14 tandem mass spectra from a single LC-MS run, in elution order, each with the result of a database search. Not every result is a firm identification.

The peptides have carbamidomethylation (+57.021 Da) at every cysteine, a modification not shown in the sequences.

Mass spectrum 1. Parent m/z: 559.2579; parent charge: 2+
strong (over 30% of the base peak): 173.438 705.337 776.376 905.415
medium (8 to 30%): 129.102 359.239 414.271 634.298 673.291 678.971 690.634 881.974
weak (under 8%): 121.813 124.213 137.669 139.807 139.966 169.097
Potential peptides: unassigned

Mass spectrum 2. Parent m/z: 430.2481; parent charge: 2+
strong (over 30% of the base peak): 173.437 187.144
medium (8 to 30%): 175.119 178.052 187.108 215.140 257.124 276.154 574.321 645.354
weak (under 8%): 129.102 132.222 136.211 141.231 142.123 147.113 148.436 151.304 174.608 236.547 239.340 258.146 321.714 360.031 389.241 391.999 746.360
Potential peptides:
* TIAANLEK (good, 90%)
Formula: C37H66N10O13
Precursor error: +0.7 ppm
Bonds covered: 5 of 7
Source protein: Flagellum-associated coiled-coil domain-containing protein 1 (Flacc1, Q8BVM7)
Peak assignments:
187.14,a2
645.35,y6
257.12,int. AAN
574.32,y5
215.14,b2
276.15,y2
147.11,y1
258.15,y2-H2O
389.24,y3
129.10,y1-H2O

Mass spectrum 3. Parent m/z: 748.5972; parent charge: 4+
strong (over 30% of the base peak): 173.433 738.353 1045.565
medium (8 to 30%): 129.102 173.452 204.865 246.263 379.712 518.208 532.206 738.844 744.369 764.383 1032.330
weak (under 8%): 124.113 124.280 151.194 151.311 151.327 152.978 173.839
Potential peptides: no confident match

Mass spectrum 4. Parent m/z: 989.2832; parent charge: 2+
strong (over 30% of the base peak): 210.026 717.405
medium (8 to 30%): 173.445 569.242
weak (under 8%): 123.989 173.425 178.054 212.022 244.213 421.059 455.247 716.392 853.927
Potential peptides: no peptide assigned

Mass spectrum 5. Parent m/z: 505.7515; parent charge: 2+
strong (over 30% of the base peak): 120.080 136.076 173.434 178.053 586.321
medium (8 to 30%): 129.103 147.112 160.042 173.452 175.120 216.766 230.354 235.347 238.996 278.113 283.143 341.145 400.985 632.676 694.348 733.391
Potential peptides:
* GGYFPENVK (fair, 75%)
Peak assignments:
136.08,imm(Y)
586.32,y5
120.08,imm(F)
341.15,int. PEN
733.39,y6
278.11,b3
129.10,y1-H2O
147.11,y1

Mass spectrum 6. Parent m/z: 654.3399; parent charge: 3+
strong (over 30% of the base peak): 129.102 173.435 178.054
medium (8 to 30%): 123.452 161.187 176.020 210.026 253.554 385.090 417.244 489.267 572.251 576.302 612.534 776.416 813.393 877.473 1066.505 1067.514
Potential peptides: not identified

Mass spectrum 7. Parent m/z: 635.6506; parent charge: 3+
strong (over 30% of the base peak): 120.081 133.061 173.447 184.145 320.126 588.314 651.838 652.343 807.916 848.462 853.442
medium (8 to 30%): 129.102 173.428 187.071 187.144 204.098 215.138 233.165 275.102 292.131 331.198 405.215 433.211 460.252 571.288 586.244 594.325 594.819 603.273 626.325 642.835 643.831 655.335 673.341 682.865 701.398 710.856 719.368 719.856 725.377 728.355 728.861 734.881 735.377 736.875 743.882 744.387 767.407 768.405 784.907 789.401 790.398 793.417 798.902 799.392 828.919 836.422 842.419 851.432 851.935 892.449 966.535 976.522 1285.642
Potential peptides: no peptide assigned

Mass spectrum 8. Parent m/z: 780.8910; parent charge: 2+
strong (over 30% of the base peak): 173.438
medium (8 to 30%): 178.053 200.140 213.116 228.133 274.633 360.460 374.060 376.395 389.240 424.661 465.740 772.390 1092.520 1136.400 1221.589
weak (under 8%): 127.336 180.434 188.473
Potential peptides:
* NLLQTESDAEALEK (tentative, 60%)
Peak assignments:
228.13,b2
200.14,a2
1092.52,y10
772.39,precursor-NH3++
389.24,y3

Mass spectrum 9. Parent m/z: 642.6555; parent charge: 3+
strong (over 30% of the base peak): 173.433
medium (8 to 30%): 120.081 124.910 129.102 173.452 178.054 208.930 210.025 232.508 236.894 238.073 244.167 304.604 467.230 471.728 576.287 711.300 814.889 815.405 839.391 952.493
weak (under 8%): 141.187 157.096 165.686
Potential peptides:
* LSPSEEAFILKEDYER (good, 90%)
Formula: C86H132N20O30
Precursor error: +1.5 ppm
Bonds covered: 4 of 15
Source protein: Centrosomal protein of 295 kDa (Cep295, Q8BQ48)
Peak assignments:
120.08,imm(F)
839.39,y6
711.30,y5
814.89,y13++
467.23,y3

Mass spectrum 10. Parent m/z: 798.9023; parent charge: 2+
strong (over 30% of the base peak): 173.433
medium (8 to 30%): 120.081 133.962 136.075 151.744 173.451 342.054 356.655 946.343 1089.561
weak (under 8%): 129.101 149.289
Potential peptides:
* KAAVQMEFLASSESV (tentative, 60%)
Peak assignments:
1089.56,b10
120.08,imm(F)

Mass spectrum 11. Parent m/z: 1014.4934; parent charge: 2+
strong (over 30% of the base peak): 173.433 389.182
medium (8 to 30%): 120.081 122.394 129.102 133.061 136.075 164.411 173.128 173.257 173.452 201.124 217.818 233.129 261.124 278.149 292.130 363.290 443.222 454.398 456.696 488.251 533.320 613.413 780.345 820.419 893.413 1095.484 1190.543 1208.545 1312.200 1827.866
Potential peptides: unidentified

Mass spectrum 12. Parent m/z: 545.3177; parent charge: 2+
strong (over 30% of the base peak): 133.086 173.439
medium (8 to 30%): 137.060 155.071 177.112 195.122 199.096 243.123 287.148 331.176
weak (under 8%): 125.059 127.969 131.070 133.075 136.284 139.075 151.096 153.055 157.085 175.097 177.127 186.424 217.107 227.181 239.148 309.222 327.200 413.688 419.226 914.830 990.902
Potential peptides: unidentified

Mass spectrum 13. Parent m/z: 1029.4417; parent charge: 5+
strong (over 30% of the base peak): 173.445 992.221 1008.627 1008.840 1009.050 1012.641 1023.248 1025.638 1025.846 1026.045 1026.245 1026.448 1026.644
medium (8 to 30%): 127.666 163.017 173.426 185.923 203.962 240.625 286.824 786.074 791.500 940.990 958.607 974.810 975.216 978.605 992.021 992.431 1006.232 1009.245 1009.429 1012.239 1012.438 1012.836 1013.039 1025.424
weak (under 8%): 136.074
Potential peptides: not identified

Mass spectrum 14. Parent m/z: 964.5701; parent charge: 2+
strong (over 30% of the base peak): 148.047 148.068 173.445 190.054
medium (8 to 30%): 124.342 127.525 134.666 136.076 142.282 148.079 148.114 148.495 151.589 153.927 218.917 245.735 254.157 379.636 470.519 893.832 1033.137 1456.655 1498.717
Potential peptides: unidentified

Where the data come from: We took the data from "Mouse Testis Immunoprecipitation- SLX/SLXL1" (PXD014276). Species of origin: Mus musculus. Conditions of this sample: material: testis lysate; treatment: SLX/SLXL1 antibody immunoprecipitation. Protease: trypsin. Which fragmentation method? HCD.